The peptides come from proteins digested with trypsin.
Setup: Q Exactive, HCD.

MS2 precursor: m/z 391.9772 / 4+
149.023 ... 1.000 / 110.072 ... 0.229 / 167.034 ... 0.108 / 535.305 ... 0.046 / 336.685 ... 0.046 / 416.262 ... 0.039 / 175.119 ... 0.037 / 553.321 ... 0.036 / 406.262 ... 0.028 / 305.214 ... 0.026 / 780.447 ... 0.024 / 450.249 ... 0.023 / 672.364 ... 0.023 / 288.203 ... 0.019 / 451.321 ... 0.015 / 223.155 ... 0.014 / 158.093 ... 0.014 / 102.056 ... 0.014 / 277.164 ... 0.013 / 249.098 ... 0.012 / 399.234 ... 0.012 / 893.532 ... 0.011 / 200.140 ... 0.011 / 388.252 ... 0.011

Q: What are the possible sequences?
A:
1. [TMTpro]-TEHINIHQLR [near certain, 99%]

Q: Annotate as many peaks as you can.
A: 102.056 [Imm-E]; 110.072 [Imm-H]; 158.093 [y1-NH3]; 175.119 [y1]; 277.164 [y4^2]; 288.203 [y2]; 305.214 [intact tag]; 336.685 [b3^2]; 399.234 [y3-NH3]; 406.262 [b1]; 416.262 [y3]; 450.249 [b5^2]; 535.305 [b2]; 553.321 [y4]; 672.364 [b3]; 780.447 [y6]; 893.532 [y7]

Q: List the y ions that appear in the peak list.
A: y1, y2, y3, y4, y6 and y7.